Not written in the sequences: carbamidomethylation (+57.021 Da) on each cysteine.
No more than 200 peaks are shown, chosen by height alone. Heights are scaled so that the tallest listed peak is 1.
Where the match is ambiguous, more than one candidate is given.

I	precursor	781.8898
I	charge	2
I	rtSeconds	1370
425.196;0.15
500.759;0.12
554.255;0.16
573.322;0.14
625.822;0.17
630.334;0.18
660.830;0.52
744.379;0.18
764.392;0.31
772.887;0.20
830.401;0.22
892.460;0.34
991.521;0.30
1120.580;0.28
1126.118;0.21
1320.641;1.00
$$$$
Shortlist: {"EIAEEVQSESKWK": 0.90}
Chemical formula: C68H107N17O25
Theoretical neutral mass: 1561.7624 Da
Intensity explained: 73%
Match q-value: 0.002
Measured neutral mass: 1561.765 Da
Matched peaks:
y6	764.392
y7 +Q	892.460
y8 +V	991.521
y9 +E	1120.580
y11 +AE	1320.641
y11++	660.830
b4-H2O	425.196
b5-H2O	554.255
prec-H2O++	772.887

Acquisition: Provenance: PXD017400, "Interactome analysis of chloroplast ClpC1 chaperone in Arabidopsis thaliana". The sample comes from Arabidopsis thaliana. Sample details: material: rosette leaf, StrepTactin affinity eluate. The protease used was trypsin. The mass spectrometer used for acquisition was Q Exactive.